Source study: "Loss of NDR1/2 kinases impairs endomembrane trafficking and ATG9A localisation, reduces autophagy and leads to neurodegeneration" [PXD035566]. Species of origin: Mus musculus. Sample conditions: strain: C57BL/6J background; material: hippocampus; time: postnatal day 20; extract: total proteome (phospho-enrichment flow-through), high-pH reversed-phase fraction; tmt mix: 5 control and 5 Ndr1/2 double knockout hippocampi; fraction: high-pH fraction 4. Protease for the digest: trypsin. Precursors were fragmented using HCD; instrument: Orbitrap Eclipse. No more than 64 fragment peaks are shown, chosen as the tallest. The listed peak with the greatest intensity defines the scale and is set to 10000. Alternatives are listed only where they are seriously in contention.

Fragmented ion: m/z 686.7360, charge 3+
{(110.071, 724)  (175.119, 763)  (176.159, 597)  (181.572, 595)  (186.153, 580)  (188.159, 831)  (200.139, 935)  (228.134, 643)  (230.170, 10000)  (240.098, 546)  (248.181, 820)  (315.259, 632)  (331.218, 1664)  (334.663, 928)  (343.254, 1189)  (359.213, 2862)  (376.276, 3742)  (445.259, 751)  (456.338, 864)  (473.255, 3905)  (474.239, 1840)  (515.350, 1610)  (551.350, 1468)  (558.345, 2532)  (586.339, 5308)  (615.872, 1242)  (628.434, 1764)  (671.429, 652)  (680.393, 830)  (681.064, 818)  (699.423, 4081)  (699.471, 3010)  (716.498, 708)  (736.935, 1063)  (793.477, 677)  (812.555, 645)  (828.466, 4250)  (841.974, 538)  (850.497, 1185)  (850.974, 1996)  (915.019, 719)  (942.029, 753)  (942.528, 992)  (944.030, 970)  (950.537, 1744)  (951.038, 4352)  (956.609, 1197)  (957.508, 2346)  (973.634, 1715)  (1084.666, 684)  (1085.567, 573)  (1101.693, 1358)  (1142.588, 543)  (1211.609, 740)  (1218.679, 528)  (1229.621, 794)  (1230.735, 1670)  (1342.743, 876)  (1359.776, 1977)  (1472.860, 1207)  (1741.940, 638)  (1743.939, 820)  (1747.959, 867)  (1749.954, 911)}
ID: unidentified